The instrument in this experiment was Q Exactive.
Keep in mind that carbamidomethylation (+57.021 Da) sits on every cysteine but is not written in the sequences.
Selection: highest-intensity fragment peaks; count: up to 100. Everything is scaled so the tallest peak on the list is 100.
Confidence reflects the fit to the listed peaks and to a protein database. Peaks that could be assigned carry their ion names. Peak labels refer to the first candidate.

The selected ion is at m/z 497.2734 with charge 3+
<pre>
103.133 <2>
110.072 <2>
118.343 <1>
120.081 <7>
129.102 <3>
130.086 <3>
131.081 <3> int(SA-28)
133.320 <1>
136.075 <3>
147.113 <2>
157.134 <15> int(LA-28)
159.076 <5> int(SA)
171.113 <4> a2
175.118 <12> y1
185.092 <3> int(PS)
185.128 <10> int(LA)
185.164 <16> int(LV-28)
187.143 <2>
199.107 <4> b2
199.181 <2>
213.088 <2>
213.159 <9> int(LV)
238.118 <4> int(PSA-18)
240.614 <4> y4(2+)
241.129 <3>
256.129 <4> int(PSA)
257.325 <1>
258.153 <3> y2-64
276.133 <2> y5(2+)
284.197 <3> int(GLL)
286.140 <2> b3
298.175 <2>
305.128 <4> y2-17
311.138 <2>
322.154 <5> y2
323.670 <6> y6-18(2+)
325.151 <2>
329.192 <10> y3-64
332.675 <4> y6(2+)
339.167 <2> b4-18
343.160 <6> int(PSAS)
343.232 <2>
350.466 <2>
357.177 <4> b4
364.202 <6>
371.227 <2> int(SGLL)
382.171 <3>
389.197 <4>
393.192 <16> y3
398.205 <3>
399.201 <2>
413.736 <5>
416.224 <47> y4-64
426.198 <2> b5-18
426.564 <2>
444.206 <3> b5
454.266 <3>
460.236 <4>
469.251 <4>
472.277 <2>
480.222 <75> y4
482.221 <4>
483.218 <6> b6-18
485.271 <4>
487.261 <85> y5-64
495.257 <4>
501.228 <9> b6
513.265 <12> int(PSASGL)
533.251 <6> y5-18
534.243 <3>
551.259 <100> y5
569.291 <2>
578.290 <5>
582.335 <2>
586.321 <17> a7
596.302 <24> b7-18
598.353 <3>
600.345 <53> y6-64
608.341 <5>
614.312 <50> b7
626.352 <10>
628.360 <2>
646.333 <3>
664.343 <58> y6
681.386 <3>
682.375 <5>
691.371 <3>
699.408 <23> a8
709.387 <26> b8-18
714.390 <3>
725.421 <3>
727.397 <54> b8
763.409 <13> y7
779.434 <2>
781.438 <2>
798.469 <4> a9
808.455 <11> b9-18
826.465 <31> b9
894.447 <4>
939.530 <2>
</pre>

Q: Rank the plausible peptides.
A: TPSASGLLVLASAM[+15.9949]R
Probability correct: 99%
Could also be: -

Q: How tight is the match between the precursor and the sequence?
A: Error in ppm: +0.9 (calculated m/z 497.2729).

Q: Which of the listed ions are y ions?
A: y1, y2, y3, y4, y5, y6 and y7.

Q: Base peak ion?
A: m/z 551.259 is labelled y5, which refers to the last 5 residues (ASAMR), charge 1+.

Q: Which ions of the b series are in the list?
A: b2, b3, b4, b5, b6, b7, b8 and b9.